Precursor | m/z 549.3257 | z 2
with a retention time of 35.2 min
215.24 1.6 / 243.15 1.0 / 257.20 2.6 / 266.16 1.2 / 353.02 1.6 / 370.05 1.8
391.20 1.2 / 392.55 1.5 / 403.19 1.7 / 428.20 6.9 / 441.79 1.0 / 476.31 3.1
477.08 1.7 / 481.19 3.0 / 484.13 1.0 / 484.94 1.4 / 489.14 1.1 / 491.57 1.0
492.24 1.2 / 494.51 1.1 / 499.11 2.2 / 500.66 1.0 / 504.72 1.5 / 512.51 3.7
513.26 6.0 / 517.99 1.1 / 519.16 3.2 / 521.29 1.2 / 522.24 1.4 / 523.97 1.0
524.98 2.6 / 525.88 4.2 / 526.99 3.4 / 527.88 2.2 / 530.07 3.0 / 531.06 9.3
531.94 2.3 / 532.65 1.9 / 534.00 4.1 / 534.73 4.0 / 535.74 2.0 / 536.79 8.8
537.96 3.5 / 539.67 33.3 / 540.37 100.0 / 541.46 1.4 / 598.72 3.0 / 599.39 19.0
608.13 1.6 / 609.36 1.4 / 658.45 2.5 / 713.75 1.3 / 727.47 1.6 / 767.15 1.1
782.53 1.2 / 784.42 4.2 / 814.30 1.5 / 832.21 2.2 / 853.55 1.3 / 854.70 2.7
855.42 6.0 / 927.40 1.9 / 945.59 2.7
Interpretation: ELAGQPVHLK[Label:13C(6)] - 0.99
Chemical formula: C43[13C]6H82N14O14 | Intensity explained: 49% | Bonds covered: 5 of 9 | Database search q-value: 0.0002 | Neutral mass: 1096.637 Da | Stretches of unproven order: E1-L2, G4-Q5, P6-H8
Assigned peaks: y8^2 (428.20), b5-H2O (481.19), b5 (499.11), parent-H2O^2 (540.37), y5 (599.39), y7 (784.42), b8 (832.21), y8 (855.42), b9 (945.59)

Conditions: The biological material was derived from Mus musculus. Sample conditions: strain: TtT/GF; material: cultured cells; silac mix: vehicle (light) and SB431542 TGFβ receptor I inhibitor (heavy); fraction: fraction 15. Digestion of the proteins employed trypsin. Which instrument? LTQ Orbitrap. Fragment tolerance: 0.5 m/z.